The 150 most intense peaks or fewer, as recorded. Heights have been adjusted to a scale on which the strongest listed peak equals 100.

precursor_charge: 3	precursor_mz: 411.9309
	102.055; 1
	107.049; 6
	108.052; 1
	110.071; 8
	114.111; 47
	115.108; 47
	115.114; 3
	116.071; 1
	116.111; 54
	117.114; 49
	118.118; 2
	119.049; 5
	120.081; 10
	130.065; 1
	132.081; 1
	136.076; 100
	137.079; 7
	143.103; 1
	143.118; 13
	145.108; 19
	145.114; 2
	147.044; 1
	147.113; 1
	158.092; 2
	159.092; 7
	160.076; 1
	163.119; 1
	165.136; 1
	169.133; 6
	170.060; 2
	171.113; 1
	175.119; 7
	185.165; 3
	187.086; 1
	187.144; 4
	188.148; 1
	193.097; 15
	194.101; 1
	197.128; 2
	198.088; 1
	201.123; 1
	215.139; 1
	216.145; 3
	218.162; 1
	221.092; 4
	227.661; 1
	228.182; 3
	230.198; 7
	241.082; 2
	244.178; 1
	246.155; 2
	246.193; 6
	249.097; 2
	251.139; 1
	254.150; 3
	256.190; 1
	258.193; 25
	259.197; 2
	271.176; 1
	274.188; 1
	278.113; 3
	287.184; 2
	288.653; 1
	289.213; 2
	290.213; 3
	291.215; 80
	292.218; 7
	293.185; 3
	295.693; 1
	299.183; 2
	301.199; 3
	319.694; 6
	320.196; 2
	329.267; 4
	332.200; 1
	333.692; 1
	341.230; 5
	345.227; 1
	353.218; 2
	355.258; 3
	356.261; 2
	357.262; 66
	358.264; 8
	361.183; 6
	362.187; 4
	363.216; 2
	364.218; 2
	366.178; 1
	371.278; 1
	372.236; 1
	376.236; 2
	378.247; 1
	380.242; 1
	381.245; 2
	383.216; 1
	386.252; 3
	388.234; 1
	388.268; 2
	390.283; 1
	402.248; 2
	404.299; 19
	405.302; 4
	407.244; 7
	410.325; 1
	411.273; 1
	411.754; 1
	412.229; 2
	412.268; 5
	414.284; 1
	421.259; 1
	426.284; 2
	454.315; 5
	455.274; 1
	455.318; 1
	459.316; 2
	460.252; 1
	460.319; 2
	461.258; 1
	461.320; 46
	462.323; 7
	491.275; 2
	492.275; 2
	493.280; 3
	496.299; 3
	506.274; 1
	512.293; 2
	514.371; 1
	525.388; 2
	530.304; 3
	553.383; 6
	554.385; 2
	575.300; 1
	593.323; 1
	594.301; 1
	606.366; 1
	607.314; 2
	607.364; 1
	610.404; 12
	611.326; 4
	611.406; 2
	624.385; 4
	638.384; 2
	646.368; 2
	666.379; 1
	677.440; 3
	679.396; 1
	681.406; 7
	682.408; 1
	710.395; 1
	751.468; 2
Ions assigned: 291.215 (y1) | 404.299 (y2) | 461.320 (y3) | 624.385 (y4) | 681.406 (y5) | 258.193 (b1) | 357.262 (b2) | 454.315 (b3) | 553.383 (b4) | 610.404 (b5) | 274.188 (y1-NH3) | 230.198 (a1) | 329.267 (a2) | 525.388 (a4) | 143.118 (int. GI-CO) | 169.133 (int. VP-CO) | 171.113 (int. GI) | 193.097 (int. GY-CO) | 197.128 (int. VP) | 221.092 (int. GY) | 254.150 (int. PVG) | 278.113 (int. GYG) | 353.218 (int. VPVG) | 136.076 (immonium Y) | 145.108 (whole tag) | 114.111 (reporter ion) | 115.108 (reporter ion) | 115.114 (reporter ion) | 116.111 (reporter ion) | 117.114 (reporter ion) | 118.118 (reporter ion iso1) | 137.079 (immonium Y iso1) | 194.101 (int. GY-CO iso1) | 259.197 (b1 iso1) | 292.218 (y1 iso1) | 358.264 (b2 iso1) | 405.302 (y2 iso1) | 455.318 (b3 iso1) | 462.323 (y3 iso1) | 554.385 (b4 iso1) | 611.406 (b5 iso1) | 682.408 (y5 iso1)
Leading candidate: [iTRAQ4plex]-LVPVGYGIK[iTRAQ4plex] (0.99)
Formula: C54[13C]6H100N12[15N]2O13; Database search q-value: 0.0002

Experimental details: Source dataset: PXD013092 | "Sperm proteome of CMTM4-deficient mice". Sampled organism(s): Mus musculus. Experimental condition: material: sperm; itraq mix: Cmtm4 knockout and wild type. Cleaved with trypsin. Which instrument? Q Exactive.